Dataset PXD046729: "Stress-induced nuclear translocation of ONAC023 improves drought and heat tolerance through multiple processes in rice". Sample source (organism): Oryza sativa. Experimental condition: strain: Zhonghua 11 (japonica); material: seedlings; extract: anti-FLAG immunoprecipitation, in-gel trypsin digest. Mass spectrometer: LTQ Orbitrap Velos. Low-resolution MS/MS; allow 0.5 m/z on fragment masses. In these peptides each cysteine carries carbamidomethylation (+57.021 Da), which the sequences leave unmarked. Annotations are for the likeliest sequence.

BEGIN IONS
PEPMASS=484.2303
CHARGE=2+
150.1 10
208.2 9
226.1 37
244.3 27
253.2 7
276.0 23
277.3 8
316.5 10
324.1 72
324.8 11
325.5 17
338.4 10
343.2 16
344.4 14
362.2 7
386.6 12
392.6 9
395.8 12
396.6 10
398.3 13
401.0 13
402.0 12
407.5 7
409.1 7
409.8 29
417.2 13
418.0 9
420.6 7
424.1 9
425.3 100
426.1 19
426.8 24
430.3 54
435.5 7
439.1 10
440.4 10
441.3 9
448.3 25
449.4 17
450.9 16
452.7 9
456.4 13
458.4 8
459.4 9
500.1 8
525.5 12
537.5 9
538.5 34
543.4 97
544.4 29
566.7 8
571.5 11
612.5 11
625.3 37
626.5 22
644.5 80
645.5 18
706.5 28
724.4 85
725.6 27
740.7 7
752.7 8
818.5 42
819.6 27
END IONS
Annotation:
* 244.3 = y(2)
* 425.3 = y(3)
* 625.3 = y(5)
* 343.2 = b(3)
* 543.4 = b(5)
* 724.4 = b(6)
* 426.1 = y(3) isotope
* 544.4 = b(5) isotope
Leading candidate: EVNTVT(ph)PK (prob. 85%) / other (prob. 15%)
Modified residues: phosphorylation on T6
Elemental formula: C38H67N10O17P
Calculated monoisotopic mass: 966.4423 Da
Bond coverage: 3 of 7
Observed mass: 966.446 Da
Residues whose order the peaks leave open: E1-N3, T4-V5, P7-K8